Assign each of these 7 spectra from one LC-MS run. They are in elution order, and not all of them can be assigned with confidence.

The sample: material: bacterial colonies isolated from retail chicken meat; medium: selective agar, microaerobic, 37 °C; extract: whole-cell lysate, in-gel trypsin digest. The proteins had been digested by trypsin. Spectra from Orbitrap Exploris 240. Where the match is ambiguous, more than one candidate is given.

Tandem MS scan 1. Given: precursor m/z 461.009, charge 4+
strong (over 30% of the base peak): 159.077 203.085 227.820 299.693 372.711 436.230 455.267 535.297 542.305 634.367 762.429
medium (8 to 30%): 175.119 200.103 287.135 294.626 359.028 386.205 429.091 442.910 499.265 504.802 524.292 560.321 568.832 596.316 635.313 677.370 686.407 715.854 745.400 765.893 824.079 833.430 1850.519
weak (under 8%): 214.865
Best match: RVGGATYQVPVDVRPAR - fairly high, 90%
Calculated monoisotopic mass: 1840.0068 Da; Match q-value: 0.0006
Fragment matches:
  175.119 y1
  287.135 internal GGAT
  299.693 y5++
  455.267 y8++
  504.802 y9++
  524.292 b6-H2O
  542.305 b6
  560.321 y10-NH3++
  568.832 y10++
  833.430 b8

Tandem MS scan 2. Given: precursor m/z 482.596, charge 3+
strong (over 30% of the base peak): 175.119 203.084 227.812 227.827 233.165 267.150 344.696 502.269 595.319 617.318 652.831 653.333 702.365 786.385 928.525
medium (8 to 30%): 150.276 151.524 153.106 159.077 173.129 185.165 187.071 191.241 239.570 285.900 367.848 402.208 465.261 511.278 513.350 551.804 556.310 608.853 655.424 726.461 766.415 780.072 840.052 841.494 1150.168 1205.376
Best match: FLADASDAAAPKLR - fairly high, 90%
Calculated monoisotopic mass: 1444.7674 Da; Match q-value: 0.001
Fragment matches:
  175.119 y1
  233.165 a2
  513.350 y4
  655.424 y6
  726.461 y7
  841.494 y8
  928.525 y9

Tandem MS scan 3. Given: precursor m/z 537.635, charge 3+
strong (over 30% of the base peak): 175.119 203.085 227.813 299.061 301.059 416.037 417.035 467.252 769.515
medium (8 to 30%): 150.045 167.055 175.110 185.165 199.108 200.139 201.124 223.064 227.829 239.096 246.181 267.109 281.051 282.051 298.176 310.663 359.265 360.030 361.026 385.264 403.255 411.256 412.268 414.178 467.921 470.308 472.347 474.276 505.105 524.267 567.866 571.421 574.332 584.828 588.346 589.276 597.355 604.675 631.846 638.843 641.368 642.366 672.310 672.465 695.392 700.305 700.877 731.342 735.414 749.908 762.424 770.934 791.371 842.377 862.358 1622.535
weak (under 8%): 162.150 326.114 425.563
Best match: AAFEHTGQPTVILVK - fairly high, 90%
Calculated monoisotopic mass: 1609.8828 Da; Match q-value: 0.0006
Fragment matches:
  246.181 y2
  359.265 y3
  385.264 y7++
  472.347 y4
  571.421 y5
  588.346 y11-NH3++
  672.465 y6
  769.515 y7
  842.377 b8

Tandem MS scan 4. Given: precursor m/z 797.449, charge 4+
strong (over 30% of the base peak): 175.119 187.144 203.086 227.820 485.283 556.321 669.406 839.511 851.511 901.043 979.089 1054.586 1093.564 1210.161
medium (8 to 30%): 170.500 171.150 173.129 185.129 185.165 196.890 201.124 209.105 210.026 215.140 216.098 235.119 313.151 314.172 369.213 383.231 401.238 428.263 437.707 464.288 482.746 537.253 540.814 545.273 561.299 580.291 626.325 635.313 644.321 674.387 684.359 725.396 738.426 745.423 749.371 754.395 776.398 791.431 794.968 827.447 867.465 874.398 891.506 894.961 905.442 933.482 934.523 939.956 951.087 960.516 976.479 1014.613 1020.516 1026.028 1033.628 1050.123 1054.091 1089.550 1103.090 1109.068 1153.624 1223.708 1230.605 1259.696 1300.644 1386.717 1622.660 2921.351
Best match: TIPHPVQGEEAAGVVLLRPAAPGTGVIAGGPVR - high, 99%
Calculated monoisotopic mass: 3185.7673 Da; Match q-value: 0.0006
Fragment matches:
  175.119 y1
  185.129 internal IA
  187.144 a2
  215.140 b2
  216.098 internal GTG
  235.119 internal PH
  313.151 internal PGTG
  428.263 y4
  485.283 y5
  540.814 y12++
  556.321 y6
  580.291 b11++
  635.313 b13-H2O++
  644.321 b13++
  669.406 y7
  738.426 y16++
  794.968 y17++
  851.511 y18++
  901.043 y19++
  934.523 b18++
  979.089 y21++
  1014.613 y22++
  1050.123 y23++
  1054.091 b21++
  1210.161 b25++
  1230.605 b12
  1259.696 b26++

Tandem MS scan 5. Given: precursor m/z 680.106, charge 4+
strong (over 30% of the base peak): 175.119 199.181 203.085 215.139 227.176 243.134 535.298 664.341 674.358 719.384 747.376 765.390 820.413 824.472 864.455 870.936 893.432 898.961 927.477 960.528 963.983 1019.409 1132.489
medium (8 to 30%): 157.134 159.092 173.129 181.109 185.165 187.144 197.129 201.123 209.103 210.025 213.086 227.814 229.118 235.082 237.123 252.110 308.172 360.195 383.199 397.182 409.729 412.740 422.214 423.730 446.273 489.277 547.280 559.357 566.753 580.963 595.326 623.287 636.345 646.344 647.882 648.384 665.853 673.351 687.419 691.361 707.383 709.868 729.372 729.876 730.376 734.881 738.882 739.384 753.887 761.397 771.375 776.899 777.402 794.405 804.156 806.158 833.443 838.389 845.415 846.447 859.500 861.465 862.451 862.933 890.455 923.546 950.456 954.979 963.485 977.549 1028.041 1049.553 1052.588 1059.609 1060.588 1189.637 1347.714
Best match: HAVNLETVLTYEGTHEVHQLTLGR - medium, 70% / HAVNLETVLTYEGTHEVHQLTIGR - very low, 30%
Mass alone cannot separate the I and L versions.
Fragment matches, assuming the first:
  173.129 internal TV-CO
  175.119 y1
  181.109 a2
  187.144 internal LT-CO
  197.129 internal LT-H2O
  201.123 internal TV
  209.103 b2
  215.139 internal LT
  229.118 internal EV
  243.134 internal LE
  308.172 b3
  383.199 b7++
  412.740 y7++
  422.214 b4
  423.730 b8-H2O++
  446.273 y4
  489.277 b9++
  535.298 b5
  547.280 y14+++
  559.357 y5
  580.963 y15+++
  595.326 y10++
  636.345 a6
  664.341 b6
  665.853 y12-NH3++
  674.358 y12++
  687.419 y6
  729.876 y13-H2O++
  730.376 y13-NH3++
  738.882 y13++
  739.384 y13++ isotope
  747.376 b7-H2O
  765.390 b7
  820.413 y14++
  824.472 y7
  846.447 b8-H2O
  864.455 b8
  870.936 y15++
  923.546 y8
  927.477 y16++
  977.549 b9
  1052.588 y9
  1060.588 b10-H2O
  1189.637 y10
  1347.714 y12

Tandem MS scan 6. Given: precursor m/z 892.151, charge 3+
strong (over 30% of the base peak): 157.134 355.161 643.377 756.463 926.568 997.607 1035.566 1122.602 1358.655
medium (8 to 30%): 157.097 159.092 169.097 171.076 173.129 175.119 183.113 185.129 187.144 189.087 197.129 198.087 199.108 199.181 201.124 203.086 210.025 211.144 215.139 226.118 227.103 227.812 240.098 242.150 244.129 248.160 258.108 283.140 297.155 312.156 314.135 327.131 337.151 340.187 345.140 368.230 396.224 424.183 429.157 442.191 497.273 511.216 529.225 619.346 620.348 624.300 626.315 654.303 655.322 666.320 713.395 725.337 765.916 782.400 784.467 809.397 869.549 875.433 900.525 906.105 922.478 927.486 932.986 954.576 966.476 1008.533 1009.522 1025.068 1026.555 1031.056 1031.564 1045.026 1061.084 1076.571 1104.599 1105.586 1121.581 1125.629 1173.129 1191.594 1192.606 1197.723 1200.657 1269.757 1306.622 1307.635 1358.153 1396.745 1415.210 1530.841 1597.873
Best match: ISEPQAPELLTVGDVVVDVAGHTVTK - fairly high, 90%
Calculated monoisotopic mass: 2673.4225 Da; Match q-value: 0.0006
Fragment matches:
  173.129 a2
  183.113 b2-H2O
  201.124 b2
  248.160 y2
  312.156 b3-H2O
  626.315 b6
  713.395 y7
  927.486 y9
  1009.522 y10-NH3
  1025.068 y20++
  1026.555 y10
  1125.629 y11
  1173.129 y23++
  1396.745 y14

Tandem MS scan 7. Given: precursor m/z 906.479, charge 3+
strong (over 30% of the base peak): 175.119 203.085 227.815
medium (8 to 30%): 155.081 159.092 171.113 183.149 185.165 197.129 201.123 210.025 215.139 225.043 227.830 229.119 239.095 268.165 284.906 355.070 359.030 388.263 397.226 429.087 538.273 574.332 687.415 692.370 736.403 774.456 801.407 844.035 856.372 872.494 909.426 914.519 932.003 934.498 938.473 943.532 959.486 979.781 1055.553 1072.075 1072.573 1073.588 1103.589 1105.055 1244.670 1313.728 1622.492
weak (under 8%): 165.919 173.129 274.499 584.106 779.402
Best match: ATEPAYYLPIWVGAIEANALSIAQR - fairly high, 90%
Calculated monoisotopic mass: 2716.4225 Da; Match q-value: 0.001
Fragment matches:
  155.081 b2-H2O
  159.092 imm. W
  175.119 y1
  397.226 internal PIW
  574.332 y5
  687.415 y6
  872.494 y8
  943.532 y9
  1055.553 y10-NH3
  1072.573 y10
  1313.728 y13